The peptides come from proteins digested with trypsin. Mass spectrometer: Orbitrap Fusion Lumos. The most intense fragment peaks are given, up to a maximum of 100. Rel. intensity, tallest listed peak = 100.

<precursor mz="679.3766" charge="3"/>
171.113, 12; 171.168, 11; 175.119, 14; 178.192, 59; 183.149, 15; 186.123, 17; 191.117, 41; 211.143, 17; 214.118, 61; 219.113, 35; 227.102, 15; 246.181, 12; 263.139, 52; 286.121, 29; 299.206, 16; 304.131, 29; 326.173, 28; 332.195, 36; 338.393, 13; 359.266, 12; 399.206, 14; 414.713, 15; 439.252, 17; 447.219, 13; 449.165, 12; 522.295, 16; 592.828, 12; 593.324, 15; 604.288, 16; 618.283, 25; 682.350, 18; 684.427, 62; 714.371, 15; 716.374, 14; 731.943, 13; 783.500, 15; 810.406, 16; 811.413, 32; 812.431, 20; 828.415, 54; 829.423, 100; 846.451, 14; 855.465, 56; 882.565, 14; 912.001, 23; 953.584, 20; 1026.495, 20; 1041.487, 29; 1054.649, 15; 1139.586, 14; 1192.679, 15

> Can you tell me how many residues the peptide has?
Residues: 20.

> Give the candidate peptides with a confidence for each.
GGVLSC(+57.02)GLTHTAVVPLDLVK, secure, 99%

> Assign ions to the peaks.
186.123 is a3 | 214.118 is b3 | 246.181 is y2 | 326.173 is PLD internal | 359.266 is y3 | 439.252 is PLDL internal | 684.427 is y6 | 716.374 is b15-H2O(2+) | 783.500 is y7 | 846.451 is y16-H2O(2+) | 855.465 is y16(2+) | 882.565 is y8 | 912.001 is y17(2+) | 1054.649 is y10

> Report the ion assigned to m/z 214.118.
At m/z 214.118: b3, corresponding to the first 3 residues (GGV), charge 1+.

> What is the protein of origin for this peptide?
Isoform B of Solute carrier family 25 member 3 (SLC25A3, Q00325-2), residues 70 to 89.

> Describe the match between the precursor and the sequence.
Since the calculated m/z is 679.3785, the error works out to -2.8 ppm.

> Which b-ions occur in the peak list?
b3.